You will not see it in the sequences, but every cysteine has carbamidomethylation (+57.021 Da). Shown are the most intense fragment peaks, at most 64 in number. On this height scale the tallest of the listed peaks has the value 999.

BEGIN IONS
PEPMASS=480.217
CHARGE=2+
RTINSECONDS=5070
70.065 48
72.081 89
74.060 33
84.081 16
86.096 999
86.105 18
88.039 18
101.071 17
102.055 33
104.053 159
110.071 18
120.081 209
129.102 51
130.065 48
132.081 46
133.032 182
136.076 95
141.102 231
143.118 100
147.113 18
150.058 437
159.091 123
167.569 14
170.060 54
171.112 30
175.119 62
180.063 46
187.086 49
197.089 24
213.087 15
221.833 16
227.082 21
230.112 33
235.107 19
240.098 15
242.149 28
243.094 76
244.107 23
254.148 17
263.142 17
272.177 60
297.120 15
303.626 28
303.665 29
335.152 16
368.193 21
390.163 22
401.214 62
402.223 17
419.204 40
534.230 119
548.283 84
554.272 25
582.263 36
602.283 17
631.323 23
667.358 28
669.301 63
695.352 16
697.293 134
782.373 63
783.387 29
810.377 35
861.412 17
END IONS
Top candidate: DFRDYLM
Confidence: 80%
Lower-ranked matches: something unlisted (20%)
Precursor neutral mass: 958.419 Da
What each peak is: 86.096 -> immonium L/I; 88.039 -> a1; 104.053 -> immonium M; 120.081 -> immonium F; 136.076 -> immonium Y; 150.058 -> y1; 235.107 -> a2; 263.142 -> y2; 419.204 -> b3; 534.230 -> b4; 548.283 -> RDYL internal; 582.263 -> FRDY internal; 669.301 -> a5; 697.293 -> b5; 810.377 -> b6

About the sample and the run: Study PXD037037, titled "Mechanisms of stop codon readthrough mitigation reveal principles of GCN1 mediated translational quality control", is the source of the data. Organisms in this study: Caenorhabditis elegans and Homo sapiens. Cleavage enzyme: trypsin. Precursors were fragmented using HCD; instrument: Q Exactive HF.